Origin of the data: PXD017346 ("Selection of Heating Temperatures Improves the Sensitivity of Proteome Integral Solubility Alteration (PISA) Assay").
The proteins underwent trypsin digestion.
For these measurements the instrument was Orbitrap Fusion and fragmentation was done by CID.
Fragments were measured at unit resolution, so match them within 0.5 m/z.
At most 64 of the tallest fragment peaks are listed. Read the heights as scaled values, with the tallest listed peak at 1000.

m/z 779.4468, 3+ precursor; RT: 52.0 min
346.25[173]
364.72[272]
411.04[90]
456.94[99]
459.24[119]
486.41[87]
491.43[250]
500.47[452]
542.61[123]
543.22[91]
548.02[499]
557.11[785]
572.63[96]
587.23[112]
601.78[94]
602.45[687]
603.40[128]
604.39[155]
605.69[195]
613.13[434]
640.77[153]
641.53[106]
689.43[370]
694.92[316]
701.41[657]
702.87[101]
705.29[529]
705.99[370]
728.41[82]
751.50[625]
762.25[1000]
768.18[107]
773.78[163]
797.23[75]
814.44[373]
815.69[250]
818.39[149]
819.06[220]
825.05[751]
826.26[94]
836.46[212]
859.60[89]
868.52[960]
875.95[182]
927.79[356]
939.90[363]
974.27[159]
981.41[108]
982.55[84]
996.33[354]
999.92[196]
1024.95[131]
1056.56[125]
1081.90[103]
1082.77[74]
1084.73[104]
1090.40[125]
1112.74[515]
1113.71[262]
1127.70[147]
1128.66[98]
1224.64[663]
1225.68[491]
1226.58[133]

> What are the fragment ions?
346.25 -> y3 +GNR; 459.24 -> y4 +I; 587.23 -> y5 +Q; 701.41 -> y6 +N; 814.44 -> y7 +I; 927.79 -> y8 +L; 1056.56 -> y9 +E; 1127.70 -> y10 +A; 1224.64 -> y11 +P; 613.13 -> y11++; 728.41 -> b4; 364.72 -> b4++; 456.94 -> b6++ +LA; 500.47 -> b7++ +S; 1112.74 -> b8 +L; 557.11 -> b8++; 605.69 -> b9++ +P; 640.77 -> b10++ +A; 705.29 -> b11++ +E; 762.25 -> b12++ +L; 818.39 -> b13++ +I; 875.95 -> b14++ +N; 939.90 -> b15++ +Q; 996.33 -> b16++ +I; 1024.95 -> b17++ +G; 1081.90 -> b18++ +N; 773.78 -> p-H2O+++; 1113.71 -> b8 13C; 1128.66 -> y10 13C; 1225.68 -> y11 13C

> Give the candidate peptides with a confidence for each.
(tmt)-VRQDLASLPAELINQIGNR
Confidence in the match: 0.99
Runners-up: n/a

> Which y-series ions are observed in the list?
y3, y4, y5, y6, y7, y8, y9, y10 and y11.

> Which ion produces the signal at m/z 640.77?
What appears at m/z 640.77 is b10++, namely the first 10 residues (VRQDLASLPA), charge 2+.